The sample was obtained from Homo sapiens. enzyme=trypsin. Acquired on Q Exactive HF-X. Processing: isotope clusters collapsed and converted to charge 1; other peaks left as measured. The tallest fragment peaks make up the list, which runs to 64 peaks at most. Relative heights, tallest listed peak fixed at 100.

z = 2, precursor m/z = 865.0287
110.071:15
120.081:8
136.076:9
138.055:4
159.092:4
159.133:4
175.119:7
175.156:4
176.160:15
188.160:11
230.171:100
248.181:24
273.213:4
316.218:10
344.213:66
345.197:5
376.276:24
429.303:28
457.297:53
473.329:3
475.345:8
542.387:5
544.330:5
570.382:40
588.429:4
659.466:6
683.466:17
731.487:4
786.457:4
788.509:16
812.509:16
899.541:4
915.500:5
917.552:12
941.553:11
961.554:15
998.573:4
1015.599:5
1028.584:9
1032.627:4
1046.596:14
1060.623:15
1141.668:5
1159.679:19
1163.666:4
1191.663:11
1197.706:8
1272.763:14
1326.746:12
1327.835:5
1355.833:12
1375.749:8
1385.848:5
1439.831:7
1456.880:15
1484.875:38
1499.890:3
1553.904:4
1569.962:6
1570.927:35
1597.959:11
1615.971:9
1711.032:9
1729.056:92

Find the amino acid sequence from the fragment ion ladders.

Charge 2+ and m/z 865.0287 put the neutral mass of the precursor at 1728.043 Da.

y series from the C-terminal end, starting value H2O + H+ (19.018):
y(n) 731.487: +712.469 = a gap that this step does not resolve
y(n) 788.509: +57.022 = G
y(n) 917.552: +129.043 = E
y(n) 1046.596: +129.044 = E
y(n) 1159.679: +113.083 = L/I
y(n) 1272.763: +113.084 = L/I
y(n) 1385.848: +113.085 = L/I
How far from the last y ion to MH+? 343.20 = N with the terminal +229.16

b series, read from the N-terminus, beginning at a proton (1.007):
b1 344.213: +343.206 = N with the terminal +229.16
b2 457.297: +113.084 = L/I
b3 570.382: +113.085 = L/I
b4 683.466: +113.084 = L/I
b5 812.509: +129.043 = E
b6 941.553: +129.044 = E
b7 998.573: +57.020 = G
b8 1355.833: +357.260 = K(+229.16)
b9 1484.875: +129.042 = E
b10 1597.959: +113.084 = L/I
Remainder from the last b ion to MH+ minus water: 113.08 = L/I

The sequence assigned to this spectrum is [+229.1629]-NIILEEGK[+229.1629]EIL, and its computed mass is 1728.044 Da. The steps do not tell L from I, so the letters chosen there are not shown by the ladders.

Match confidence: 99%
Explained peaks: 230.171 [whole tag], 1729.056 [precursor], 344.213 [b1], 457.297 [b2], 570.382 [b3], 1484.875 [b9], 429.303 [a2], 1159.679 [y8], 683.466 [b4], 788.509 [y5], 812.509 [b5], 1456.880 [a9], 1272.763 [y9], 1046.596 [y7], 1355.833 [b8], 917.552 [y6], 1597.959 [b10], 941.553 [b6], 316.218 [a1], 1028.584 [y7-H2O], 1569.962 [a10], 1385.848 [y10], 542.387 [a3], 544.330 [int(EGK[+229.1629])], 1327.835 [a8], 1141.668 [y8-H2O], 731.487 [y4], 998.573 [b7], 899.541 [y6-H2O]